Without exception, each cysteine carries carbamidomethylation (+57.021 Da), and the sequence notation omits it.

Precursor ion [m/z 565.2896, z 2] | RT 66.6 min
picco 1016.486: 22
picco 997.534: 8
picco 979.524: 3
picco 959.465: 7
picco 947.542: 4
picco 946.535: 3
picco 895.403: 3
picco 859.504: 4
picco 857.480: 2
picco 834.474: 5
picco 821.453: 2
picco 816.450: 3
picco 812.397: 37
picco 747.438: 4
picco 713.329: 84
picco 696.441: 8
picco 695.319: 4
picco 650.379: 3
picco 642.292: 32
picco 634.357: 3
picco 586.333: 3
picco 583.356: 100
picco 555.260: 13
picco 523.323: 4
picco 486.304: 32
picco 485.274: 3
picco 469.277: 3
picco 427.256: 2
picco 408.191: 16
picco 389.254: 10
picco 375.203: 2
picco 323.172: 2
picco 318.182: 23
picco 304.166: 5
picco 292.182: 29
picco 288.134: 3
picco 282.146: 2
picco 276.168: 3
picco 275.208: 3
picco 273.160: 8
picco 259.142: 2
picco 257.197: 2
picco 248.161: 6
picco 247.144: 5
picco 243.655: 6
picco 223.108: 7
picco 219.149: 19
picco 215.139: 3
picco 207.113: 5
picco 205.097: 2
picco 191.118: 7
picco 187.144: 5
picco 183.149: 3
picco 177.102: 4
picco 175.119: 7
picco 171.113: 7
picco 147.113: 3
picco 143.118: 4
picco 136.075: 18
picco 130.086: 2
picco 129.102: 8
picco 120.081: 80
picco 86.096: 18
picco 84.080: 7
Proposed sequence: LGFVASFCTK (prob. 99%)
PTMs: only the fixed ones | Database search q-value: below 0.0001 | Organism: Pisum sativum | Residues the ladder does not order: none
Peaks accounted for:
immonium K-17 84.080
immonium L/I 86.096
immonium F 120.081
y1-18 129.102
y1-17 130.086
a2 143.118
y1 147.113
b2 171.113
int GF-28 177.102
int GF 205.097
int FV-28 219.149
int FV 247.144
y2 248.161
int GFV 304.166
b3 318.182
int GFVA 375.203
y3 408.191
y4 555.260
y5 642.292
y6-18 695.319
y6 713.329
y7 812.397
y8 959.465
y9 1016.486
Another precursor seems to contribute: KKFETLSYLPPLTR [z=3] - y1 175.119, b2 257.197, y2 276.168, y4 486.304, y5 583.356, b5 634.357, y6 696.441, b6 747.438, b7 834.474, y7 859.504, y8 946.535, b8 997.534

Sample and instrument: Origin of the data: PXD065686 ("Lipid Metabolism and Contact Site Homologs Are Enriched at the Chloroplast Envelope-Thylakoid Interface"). Origin (species): Lathyrus oleraceus. Conditions of this sample: material: chloroplast membrane fraction; extract: sucrose gradient membrane fraction, in-gel tryptic digest. Protein digestion was performed with trypsin. The measurements were made on Orbitrap Eclipse.